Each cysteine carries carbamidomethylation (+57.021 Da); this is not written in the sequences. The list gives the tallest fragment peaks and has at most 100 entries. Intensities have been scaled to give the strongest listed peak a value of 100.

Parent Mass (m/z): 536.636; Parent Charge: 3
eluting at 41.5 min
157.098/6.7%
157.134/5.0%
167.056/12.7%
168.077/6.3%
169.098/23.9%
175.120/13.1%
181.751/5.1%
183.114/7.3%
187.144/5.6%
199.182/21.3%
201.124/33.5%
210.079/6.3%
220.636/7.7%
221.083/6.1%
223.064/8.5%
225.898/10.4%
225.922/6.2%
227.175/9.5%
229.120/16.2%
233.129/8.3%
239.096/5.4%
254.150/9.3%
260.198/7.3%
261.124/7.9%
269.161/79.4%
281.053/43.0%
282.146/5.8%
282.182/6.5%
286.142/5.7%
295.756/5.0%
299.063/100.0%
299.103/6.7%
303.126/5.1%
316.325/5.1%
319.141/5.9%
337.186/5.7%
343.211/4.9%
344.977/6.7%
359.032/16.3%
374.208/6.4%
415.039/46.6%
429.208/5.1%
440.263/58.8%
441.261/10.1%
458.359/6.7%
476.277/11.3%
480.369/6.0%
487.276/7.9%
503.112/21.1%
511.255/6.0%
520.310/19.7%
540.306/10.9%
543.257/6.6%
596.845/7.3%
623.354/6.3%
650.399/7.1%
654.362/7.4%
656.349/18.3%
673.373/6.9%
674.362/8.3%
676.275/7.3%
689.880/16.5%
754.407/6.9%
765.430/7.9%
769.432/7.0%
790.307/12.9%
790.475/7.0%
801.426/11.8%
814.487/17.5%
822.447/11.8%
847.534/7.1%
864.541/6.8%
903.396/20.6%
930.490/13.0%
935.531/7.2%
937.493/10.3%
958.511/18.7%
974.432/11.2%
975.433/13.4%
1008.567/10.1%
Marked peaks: y1 +R at 175.120; y3 +AP at 343.211; y4 +P at 440.263; y4 2+ at 220.636; y5 2+ +P at 269.161; y6 +I at 650.399; y7 +D at 765.430; y8 +G at 822.447; y9 +L at 935.531; b2 +LL at 227.175; b6 at 673.373; b9 +LGD at 958.511; y7-H2O 2+ at 374.208; b6-NH3 at 656.349; b7-NH3 at 769.432; a2 at 199.182; int. LGD at 286.142; int. GNF at 319.141
Proposed sequence: LLGNFQLGDIPPAPR (99%)
Modified residues: none
Intensity explained: 28%
Cleavages seen: 9 of 14
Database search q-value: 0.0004
Observed mass: 1606.886 Da

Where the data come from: Digestion protease: trypsin. Spectra from Q Exactive HF, fragmentation method HCD.